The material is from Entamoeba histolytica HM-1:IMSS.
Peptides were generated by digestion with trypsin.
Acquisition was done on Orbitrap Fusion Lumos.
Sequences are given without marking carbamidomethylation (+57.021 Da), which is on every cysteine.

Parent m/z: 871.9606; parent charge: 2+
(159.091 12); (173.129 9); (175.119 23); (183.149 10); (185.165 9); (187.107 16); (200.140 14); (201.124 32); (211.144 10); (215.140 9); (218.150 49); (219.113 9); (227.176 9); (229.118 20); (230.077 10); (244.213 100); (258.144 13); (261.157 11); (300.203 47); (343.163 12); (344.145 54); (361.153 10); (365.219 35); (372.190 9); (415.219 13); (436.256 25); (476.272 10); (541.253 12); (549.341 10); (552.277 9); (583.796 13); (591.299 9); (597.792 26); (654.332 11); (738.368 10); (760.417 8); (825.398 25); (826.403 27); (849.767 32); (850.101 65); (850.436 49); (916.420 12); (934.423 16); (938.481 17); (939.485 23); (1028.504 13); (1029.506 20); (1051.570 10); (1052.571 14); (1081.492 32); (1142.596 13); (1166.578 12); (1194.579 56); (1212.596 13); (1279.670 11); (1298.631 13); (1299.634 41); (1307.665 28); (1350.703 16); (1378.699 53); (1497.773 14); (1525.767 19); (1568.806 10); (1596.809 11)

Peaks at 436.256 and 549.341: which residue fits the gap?
The two peaks differ by 113.085; this matches leucine or isoleucine (L/I), residue mass 113.084.

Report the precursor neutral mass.
Applying (m/z − 1.00728) × 2 yields 1741.907 Da.

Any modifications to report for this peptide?
The answer is no.

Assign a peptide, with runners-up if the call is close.
FSGLRDEEFLLAFAK (99%)

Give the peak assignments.
y2-H2O 200.140; y2-NH3 201.124; y2 218.150; int(SGL) 258.144; y3 365.219; y4 436.256; b9++ 541.253; y5 549.341; b10++ 597.792; b11++ 654.332; b8-H2O 916.420; b8 934.423; b9 1081.492; a10 1166.578; b10 1194.579; a11 1279.670; b11 1307.665; a12 1350.703; b12 1378.699; a13 1497.773; b13 1525.767; a14 1568.806; b14 1596.809

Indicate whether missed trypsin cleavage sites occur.
Missed cleavage count: 1; located after R5.

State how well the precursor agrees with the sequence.
The deviation from the calculated m/z of 871.9592 is +1.6 ppm.